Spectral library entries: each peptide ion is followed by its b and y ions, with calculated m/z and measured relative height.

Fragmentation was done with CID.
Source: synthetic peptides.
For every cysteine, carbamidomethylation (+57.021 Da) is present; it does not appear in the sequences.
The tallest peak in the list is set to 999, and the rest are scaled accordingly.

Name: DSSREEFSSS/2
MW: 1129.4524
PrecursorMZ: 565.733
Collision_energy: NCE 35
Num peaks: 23
193.0819 143 y_2
203.0663 17 b_2
280.1139 140 y_3
288.1246 1 b_5++
290.0983 6 b_3
352.6459 2 b_6++
421.1880 1 y_7++
426.1801 40 b_7++
427.1823 199 y_4
446.1994 74 b_4
464.7040 15 y_8++
469.6961 172 b_8++
508.2200 33 y_9++
513.2122 999 b_9++
575.2420 57 b_5
685.2675 36 y_6
704.2845 380 b_6
841.3687 19 y_7
851.3530 706 b_7
928.4007 60 y_8
938.3850 690 b_8
1015.4327 1 y_9
1025.4170 90 b_9

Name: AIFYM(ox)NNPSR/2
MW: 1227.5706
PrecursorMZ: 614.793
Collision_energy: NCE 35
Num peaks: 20
175.1190 8 y_1
185.1284 21 b_2
262.1510 16 y_2
332.1969 70 b_3
359.2037 350 y_3
367.6661 8 y_6++
449.1978 51 y_7++
473.2467 76 y_4
495.2602 28 b_4
522.7320 999 y_8++
579.2740 36 y_9++
587.2896 128 y_5
642.2956 47 b_5
734.3250 153 y_6
756.3385 38 b_6
870.3815 153 b_7
897.3883 233 y_7
967.4342 7 b_8
1044.4568 172 y_8
1054.4662 28 b_9

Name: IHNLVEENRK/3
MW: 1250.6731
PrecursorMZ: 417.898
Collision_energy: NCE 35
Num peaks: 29
147.1128 7 y_1
152.1106 1 y_2++
183.1002 5 b_3++
209.1321 51 y_3++
239.6423 2 b_4++
251.1503 218 b_2
273.6534 86 y_4++
289.1765 35 b_5++
303.2139 10 y_2
338.1747 52 y_5++
353.6978 6 b_6++
365.1932 40 b_3
387.7089 55 y_6++
417.2568 1 y_3
418.2191 1 b_7++
444.2509 64 y_7++
475.2405 3 b_8++
478.2773 131 b_4
501.2724 999 y_8++
546.2994 93 y_4
553.2911 36 b_9++
569.8018 394 y_9++
577.3456 63 b_5
675.3420 166 y_5
706.3882 39 b_6
774.4105 37 y_6
835.4308 12 b_7
887.4945 6 y_7
1001.5374 1 y_8

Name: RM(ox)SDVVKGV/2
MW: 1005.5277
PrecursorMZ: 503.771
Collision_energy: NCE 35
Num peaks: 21
175.1077 32 y_2
251.1734 1 y_5++
253.6050 1 b_4++
303.1392 216 b_5++
303.2027 216 y_3
304.1438 26 b_2
352.6734 6 b_6++
391.1758 3 b_3
402.2711 35 y_4
416.7209 26 b_7++
425.7206 43 y_8++
445.2317 229 b_8++
501.3395 1 y_5
506.2028 2 b_4
605.2712 151 b_5
616.3665 2 y_6
703.3985 6 y_7
704.3396 999 b_6
832.4346 103 b_7
850.4339 4 y_8
889.4560 3 b_8